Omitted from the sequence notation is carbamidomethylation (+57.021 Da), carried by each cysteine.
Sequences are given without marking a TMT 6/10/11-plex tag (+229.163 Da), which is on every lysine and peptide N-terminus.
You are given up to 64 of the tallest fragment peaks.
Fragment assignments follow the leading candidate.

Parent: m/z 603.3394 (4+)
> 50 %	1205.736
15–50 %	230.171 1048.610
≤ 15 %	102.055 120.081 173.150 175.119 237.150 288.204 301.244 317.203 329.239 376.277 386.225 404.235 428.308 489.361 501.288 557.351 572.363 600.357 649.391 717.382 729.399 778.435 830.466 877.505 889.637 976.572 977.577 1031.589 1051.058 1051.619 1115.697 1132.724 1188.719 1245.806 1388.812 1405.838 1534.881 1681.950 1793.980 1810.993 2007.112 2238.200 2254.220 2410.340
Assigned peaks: 175.119 = y1; 889.637 = y3; 1132.724 = y5; 1245.806 = y6; 1405.838 = y7; 1534.881 = y8; 1681.950 = y9; 1810.993 = y10; 2007.112 = y12; 317.203 = b1; 404.235 = b2; 501.288 = b3; 600.357 = b4; 729.399 = b5; 1115.697 = y5-NH3; 1388.812 = y7-NH3; 1793.980 = y10-NH3; 386.225 = b2-H2O; 572.363 = a4; 2410.340 = precursor; 102.055 = imm. E; 120.081 = imm. F; 230.171 = whole tag
Putative peptide: SSPVEFECINEKKR - 0.99
Chemical formula: C97[13C]12H179N24[15N]3O31S
Calculated mass: 2409.3295 Da
Precursor error: -0.4 ppm
Matched intensity: 32%
Cleavages seen: 11 of 13
Protein match: Copine-3 (CPNE3, O75131)
Taxon: Homo sapiens
Order not fixed by the main ion series: N10-E11

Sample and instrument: This sample is of Homo sapiens origin. Experimental condition: strain: iPSC line with NKX2-1 GFP and SFTPC tdTomato reporters; material: iPSC-derived alveolar epithelial type 2 cells; genotype: doxycycline-inducible KRAS G12D in AAVS1; extract: whole proteome; tmt mix: doxycycline vs vehicle. Protease: trypsin. Spectra from Q Exactive HF-X. These are deconvoluted peaks, so an ion of higher charge, the precursor included, can appear at its 1+ m/z.